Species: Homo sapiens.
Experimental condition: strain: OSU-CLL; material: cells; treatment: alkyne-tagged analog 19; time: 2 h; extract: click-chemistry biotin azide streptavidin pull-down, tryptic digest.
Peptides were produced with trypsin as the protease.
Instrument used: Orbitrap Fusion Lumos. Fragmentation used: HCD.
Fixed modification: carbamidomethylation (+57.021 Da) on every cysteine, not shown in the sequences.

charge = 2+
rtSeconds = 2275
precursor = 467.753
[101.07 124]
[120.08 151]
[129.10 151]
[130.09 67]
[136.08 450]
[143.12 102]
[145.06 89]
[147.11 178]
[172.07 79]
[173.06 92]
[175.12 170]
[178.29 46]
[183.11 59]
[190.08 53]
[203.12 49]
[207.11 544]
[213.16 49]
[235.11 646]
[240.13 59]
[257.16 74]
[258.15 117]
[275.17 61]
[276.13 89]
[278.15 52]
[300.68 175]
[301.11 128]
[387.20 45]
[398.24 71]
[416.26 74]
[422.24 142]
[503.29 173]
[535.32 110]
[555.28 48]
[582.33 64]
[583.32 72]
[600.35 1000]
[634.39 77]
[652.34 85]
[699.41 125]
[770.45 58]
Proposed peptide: DGQVLFQK
Assignment confidence: near certain, 99%
Chemical formula: C42H67N11O13
Calculated monoisotopic mass: 933.4920 Da
Organism: Homo sapiens
Order not shown by the fragments: D1-G2
Ions assigned: 101.07 [Q immonium], 120.08 [F immonium], 129.10 [y1-H2O], 130.09 [y1-NH3], 145.06 [a2], 147.11 [y1], 173.06 [b2], 257.16 [y2-H2O], 258.15 [y2-NH3], 275.17 [y2], 301.11 [b3], 398.24 [internal-GQVL], 422.24 [y3], 535.32 [y4], 634.39 [y5]